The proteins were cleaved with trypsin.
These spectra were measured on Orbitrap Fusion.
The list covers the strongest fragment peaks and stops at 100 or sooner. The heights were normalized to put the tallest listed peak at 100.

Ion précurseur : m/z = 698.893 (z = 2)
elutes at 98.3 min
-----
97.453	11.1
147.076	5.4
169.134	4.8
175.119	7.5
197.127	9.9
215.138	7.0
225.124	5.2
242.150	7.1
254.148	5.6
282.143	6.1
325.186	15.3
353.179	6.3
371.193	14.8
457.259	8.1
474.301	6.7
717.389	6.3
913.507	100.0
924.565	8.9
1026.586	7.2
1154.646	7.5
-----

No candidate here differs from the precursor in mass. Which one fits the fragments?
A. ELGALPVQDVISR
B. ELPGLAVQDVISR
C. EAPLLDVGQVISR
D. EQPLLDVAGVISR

A, namely ELGALPVQDVISR. Ion matches (b and y): 8 for A, 4 for B, 2 for C and 2 for D.

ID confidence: high, 99%
Identified fragments: 169.134 -> internal PV-CO | 175.119 -> y1 | 197.127 -> internal PV | 215.138 -> a2 | 225.124 -> b2-H2O | 242.150 -> internal LGA | 282.143 -> b3-H2O | 325.186 -> internal PVQ | 353.179 -> b4-H2O | 371.193 -> b4 | 457.259 -> y8^2+ | 474.301 -> y4 | 717.389 -> y6 | 913.507 -> y8 | 1026.586 -> y9 | 1154.646 -> y11